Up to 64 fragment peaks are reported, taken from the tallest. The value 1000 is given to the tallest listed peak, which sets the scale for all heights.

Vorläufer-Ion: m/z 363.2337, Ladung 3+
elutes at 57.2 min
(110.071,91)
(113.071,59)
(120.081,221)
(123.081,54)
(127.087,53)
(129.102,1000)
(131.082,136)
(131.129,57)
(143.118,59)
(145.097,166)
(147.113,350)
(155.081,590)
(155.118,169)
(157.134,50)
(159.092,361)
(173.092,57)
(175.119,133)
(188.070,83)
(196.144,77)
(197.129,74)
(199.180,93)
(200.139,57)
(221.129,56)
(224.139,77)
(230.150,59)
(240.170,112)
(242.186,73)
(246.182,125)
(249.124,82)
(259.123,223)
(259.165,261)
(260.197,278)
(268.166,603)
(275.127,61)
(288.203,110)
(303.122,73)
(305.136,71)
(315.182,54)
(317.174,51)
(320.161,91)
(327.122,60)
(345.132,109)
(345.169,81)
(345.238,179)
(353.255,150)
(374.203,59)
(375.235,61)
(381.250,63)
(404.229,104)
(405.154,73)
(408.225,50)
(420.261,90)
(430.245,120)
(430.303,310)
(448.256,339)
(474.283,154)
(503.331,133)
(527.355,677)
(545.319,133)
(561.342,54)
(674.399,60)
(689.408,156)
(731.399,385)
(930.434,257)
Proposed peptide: KTFALPGIIK
Est. probability: 0.99
Modifications: none | Molecular formula: C53H90N12O12 | Calculated mass: 1086.6801 Da | Error: -0.8 ppm | Intensity explained: 42% | Bonds covered: 6 of 9 | Measured neutral mass: 1086.679 Da
Peak identities:
147.11,y1
260.20,y2
430.30,y4
527.36,y5
230.15,b2
448.26,b4
561.34,b5
129.10,y1-H2O
242.19,y2-H2O
430.25,b4-H2O
420.26,a4
268.17,int. LPG
320.16,int. TFA
381.25,int. LPGI
120.08,Imm-F

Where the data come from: The sample comes from Homo sapiens. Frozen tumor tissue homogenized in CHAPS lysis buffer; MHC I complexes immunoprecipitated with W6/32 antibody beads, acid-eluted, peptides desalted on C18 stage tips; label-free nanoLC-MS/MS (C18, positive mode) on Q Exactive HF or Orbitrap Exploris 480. Sample conditions: material: lung tumor tissue; clinical group: non-small cell lung carcinoma; extract: MHC class I immunoprecipitation (W6/32), eluted peptides. Measurement was carried out with no protease digestion.